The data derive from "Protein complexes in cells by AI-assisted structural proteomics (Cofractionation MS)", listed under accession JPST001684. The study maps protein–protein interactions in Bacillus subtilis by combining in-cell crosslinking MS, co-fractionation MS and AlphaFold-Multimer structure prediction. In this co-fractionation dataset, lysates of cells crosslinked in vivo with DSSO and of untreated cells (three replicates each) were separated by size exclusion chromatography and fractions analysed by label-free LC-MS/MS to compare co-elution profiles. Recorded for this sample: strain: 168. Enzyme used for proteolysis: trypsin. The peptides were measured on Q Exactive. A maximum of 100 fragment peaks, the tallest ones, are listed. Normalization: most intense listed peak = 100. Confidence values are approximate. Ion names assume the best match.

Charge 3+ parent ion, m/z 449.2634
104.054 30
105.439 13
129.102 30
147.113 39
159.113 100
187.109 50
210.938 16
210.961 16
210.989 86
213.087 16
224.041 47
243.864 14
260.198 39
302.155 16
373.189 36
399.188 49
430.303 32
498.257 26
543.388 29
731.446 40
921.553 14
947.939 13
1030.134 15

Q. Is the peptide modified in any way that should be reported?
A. No, none.

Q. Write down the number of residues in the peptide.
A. It has 13 residues.

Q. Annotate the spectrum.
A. 147.11 (y1 +K), 260.20 (y2 +L), 430.30 (y4 +AV), 543.39 (y5 +L), 731.45 (y7 +GM), 187.11 (b2 +SV), 129.10 (y1-H2O), 399.19 (b4-H2O), 498.26 (b5-H2O), 159.11 (a2), 302.16 (internal GML), 373.19 (internal GMLA), 104.05 (imm(M))

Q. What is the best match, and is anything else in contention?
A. SVETVVGMLAVLK (prob. 0.99)